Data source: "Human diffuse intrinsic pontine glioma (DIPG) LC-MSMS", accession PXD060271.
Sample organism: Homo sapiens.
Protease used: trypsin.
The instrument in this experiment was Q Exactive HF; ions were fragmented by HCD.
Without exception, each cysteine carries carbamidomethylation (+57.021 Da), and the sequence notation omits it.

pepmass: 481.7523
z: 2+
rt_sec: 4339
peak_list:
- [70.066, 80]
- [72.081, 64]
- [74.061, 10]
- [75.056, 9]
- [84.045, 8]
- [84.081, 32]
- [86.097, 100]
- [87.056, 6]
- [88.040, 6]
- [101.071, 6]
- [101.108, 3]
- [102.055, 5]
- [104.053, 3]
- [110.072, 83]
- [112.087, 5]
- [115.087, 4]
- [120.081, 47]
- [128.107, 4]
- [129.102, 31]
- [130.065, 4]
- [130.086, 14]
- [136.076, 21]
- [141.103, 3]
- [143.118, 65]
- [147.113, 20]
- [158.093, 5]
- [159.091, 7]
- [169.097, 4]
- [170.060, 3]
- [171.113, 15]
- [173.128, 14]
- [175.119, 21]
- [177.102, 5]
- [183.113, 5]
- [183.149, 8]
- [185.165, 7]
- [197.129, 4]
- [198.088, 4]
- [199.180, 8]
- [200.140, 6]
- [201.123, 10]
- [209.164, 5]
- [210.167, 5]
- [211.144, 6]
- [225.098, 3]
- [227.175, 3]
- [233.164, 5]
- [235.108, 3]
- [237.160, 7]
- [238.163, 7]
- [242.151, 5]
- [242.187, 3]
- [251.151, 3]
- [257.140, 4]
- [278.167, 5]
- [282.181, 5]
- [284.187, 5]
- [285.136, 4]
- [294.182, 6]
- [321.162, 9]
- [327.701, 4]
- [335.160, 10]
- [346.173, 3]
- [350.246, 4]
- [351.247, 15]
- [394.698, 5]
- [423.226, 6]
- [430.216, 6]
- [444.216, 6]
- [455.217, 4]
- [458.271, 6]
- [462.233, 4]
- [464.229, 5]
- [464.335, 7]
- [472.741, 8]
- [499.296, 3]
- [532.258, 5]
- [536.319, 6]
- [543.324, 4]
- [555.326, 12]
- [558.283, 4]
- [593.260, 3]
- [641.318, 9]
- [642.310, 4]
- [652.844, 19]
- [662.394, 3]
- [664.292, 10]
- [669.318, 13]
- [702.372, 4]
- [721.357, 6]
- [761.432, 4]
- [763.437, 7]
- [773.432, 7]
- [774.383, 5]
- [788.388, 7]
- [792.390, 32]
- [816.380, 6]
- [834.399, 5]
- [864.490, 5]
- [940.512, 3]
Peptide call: GIAYIEFK with a sodium ion in place of a proton (+21.982 Da) (unlocalised), 0.45
Measured neutral mass: 961.490 Da
Peak assignments: 147.113 -> y1; 294.182 -> y2; 558.283 -> y4; 721.357 -> y5; 792.390 -> y6; 171.113 -> b2; 242.151 -> b3; 669.318 -> b6; 816.380 -> b7; 129.102 -> y1-H2O; 130.086 -> y1-NH3; 774.383 -> y6-H2O; 143.118 -> a2; 472.741 -> precursor-H2O++; 84.081 -> K-NH3 immonium; 86.097 -> L/I immonium; 101.108 -> K immonium; 120.081 -> F immonium; 136.076 -> Y immonium